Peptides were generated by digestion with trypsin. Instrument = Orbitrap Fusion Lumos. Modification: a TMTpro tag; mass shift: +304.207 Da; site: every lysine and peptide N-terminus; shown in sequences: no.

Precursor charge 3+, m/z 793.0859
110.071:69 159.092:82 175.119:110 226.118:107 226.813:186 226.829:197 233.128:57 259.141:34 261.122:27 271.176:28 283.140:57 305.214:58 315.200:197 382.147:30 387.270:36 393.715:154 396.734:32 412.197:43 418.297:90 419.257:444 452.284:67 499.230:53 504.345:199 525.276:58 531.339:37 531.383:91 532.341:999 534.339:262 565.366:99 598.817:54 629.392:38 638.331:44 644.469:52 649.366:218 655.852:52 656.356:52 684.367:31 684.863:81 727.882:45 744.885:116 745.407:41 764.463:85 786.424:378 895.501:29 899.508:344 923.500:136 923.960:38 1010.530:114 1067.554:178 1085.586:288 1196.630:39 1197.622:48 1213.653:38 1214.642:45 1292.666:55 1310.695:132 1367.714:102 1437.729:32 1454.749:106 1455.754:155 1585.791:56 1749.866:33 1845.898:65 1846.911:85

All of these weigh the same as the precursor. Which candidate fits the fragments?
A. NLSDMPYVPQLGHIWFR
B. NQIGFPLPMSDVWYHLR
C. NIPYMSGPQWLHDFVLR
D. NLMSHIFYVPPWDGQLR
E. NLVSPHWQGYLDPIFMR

The answer is C, NIPYMSGPQWLHDFVLR. Matched b and y fragment ions: 4 for A, 2 for B, 24 for C, 7 for D and 4 for E.

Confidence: 0.99
Explained peaks: 532.341 = b2 | 419.257 = b1 | 786.424 = y6 | 899.508 = y7 | 1085.586 = y8 | 534.339 = y4 | 649.366 = y5 | 504.345 = a2 | 1067.554 = b7 | 1455.754 = y12 isotope | 393.715 = y6²⁺ | 923.500 = b5 | 1310.695 = y10 | 1010.530 = b6 | 175.119 = y1 | 226.118 = internal PQ | 1454.749 = y12 | 1367.714 = y11 | 1846.911 = y15 isotope | 159.092 = imm W | 110.071 = imm H | 1845.898 = y15 | 305.214 = intact tag | 233.128 = internal PY-CO | 283.140 = internal GPQ | 1585.791 = y13 | 1292.666 = b9 | 598.817 = y9-NH3²⁺ | 499.230 = internal HDFV | 656.356 = y10²⁺ isotope | 655.852 = y10²⁺ | 727.882 = y12²⁺ | 412.197 = internal PQW | 1196.630 = y9-NH3 | 1213.653 = y9 | 629.392 = b3 | 387.270 = y3 | 1437.729 = y12-NH3 | 684.367 = y11²⁺ | 895.501 = a5 | 271.176 = y2-NH3 | 261.122 = internal PY